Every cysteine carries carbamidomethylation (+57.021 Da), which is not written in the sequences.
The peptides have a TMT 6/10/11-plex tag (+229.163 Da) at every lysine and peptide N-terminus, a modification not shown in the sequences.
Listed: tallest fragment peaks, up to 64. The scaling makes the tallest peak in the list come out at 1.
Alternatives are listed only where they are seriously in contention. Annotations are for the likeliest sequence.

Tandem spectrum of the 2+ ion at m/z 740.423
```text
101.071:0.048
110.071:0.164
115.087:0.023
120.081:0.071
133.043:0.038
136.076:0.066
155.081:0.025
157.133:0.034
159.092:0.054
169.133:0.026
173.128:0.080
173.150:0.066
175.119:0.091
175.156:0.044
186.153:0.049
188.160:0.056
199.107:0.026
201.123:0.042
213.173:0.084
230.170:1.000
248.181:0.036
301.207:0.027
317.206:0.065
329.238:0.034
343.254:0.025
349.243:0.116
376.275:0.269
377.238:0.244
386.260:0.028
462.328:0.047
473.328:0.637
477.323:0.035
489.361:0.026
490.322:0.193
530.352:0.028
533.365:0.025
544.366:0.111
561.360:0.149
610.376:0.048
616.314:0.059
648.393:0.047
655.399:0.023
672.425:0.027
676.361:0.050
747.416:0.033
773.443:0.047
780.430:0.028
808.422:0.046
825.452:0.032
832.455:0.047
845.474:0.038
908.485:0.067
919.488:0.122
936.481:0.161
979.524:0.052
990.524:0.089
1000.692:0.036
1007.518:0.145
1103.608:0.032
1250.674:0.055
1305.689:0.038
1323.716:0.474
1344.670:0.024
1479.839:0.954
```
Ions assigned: 376.275 (y1+ +K) | 473.328 (y2+ +P) | 544.366 (y3+ +A) | 672.425 (y4+ +Q) | 832.455 (y5+ +C) | 919.488 (y6+ +S) | 990.524 (y7+ +A) | 1103.608 (y8+ +L) | 377.238 (b1+ +F) | 490.322 (b2+ +L) | 561.360 (b3+ +A) | 648.393 (b4+ +S) | 808.422 (b5+ +C) | 936.481 (b6+ +Q) | 1007.518 (b7+ +A) | 655.399 (y4-NH3+) | 349.243 (a1+) | 462.328 (a2+) | 533.365 (a3+) | 780.430 (a5+) | 908.485 (a6+) | 979.524 (a7+) | 1479.839 (precursor+) | 101.071 (Q immonium) | 120.081 (F immonium) | 133.043 (C(cam) immonium) | 230.170 (whole tag)
Match: FLASCQAPK
Conf.: high
Other candidates: none close
Molecular formula: C61[13C]8H112N14[15N]2O17S | Bond coverage: 8 of 8 | Protein: Mucin-6 (MUC6, Q6W4X9) | Residues: 760-768 | Species: Homo sapiens | Specificity: one end was not made by the enzyme | Residues the ladder does not order: none

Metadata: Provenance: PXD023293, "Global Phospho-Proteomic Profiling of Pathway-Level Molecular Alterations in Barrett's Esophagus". This sample is of Homo sapiens origin. Conditions of this sample: material: esophageal biopsy; multiplexed: Barrett's esophagus, paired adjacent normal and non-Barrett's control biopsies. Enzyme used for proteolysis: trypsin. Run on Q Exactive HF-X. Processing: isotope clusters collapsed and converted to charge 1; other peaks left as measured.